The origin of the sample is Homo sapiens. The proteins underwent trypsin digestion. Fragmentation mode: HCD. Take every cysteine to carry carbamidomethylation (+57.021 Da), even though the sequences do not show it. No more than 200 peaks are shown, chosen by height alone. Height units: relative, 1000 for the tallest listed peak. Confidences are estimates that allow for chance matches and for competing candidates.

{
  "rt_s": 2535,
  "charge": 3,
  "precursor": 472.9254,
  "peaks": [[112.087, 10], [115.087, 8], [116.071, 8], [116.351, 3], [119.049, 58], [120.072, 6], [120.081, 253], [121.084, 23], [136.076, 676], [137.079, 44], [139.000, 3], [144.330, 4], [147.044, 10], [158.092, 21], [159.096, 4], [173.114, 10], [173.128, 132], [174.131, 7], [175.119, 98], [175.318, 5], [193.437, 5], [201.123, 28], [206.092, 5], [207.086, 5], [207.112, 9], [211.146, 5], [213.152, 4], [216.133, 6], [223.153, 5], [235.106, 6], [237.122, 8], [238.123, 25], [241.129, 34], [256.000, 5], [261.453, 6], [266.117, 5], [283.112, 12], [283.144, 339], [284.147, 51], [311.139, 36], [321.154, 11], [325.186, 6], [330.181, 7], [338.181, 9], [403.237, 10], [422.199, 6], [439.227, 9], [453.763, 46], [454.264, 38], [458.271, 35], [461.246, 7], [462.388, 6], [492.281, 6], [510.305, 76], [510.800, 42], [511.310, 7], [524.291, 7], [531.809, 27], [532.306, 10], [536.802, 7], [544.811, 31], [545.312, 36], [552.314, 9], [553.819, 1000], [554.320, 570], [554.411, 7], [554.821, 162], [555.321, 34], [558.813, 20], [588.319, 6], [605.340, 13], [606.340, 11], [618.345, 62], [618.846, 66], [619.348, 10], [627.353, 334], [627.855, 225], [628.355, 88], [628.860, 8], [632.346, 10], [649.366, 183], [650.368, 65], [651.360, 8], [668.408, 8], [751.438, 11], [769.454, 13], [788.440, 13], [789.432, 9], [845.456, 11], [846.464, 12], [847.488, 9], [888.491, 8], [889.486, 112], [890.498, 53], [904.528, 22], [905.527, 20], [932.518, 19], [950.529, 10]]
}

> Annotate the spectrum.
- 553.819: y9++
- 136.076: imm Y
- 554.320: y9++ isotope
- 283.144: a2
- 627.353: y10++
- 120.081: imm F
- 627.855: y10++ isotope
- 649.366: y5
- 554.821: y9++ 2nd isotope
- 173.128: internal SI-CO
- 889.486: y7-NH3
- 175.119: y1
- 628.355: y10++ 2nd isotope
- 510.305: y8++
- 618.846: y10-NH3++
- 650.368: y5 isotope
- 618.345: y10-H2O++
- 284.147: a2 isotope
- 453.763: y7++
- 137.079: imm Y isotope
- 454.264: y7++ isotope
- 311.139: b2
- 545.312: y9-NH3++
- 458.271: internal SITR
- 555.321: y9++ 3rd isotope
- 544.811: y9-H2O++
- 201.123: internal SI
- 121.084: imm F isotope
- 158.092: y1-NH3
- 788.440: y6-NH3
- 321.154: y2-NH3
- 632.346: y5-NH3
- 112.087: imm R-NH3
- 403.237: y6++
- 619.348: y10-NH3++ isotope
- 439.227: y3
- 552.314: y4
- 207.112: internal FS-CO
- 338.181: y2
- 628.860: y10++ 3rd isotope
- 174.131: internal SI-CO isotope
- 325.186: y5++
- 422.199: y3-NH3
- 235.106: internal FS
- 211.146: internal PL
- 159.096: y1-NH3 isotope

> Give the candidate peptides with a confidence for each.
YFSITRPLTYR (99%)

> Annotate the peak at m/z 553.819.
What appears at m/z 553.819 is y9++, namely the last 9 residues (SITRPLTYR), charge 2+.

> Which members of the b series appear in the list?
b2.

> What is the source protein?
Muscarinic acetylcholine receptor M5 (CHRM5, P08912), residues 129 to 139 (other genes whose proteins hold it: 1).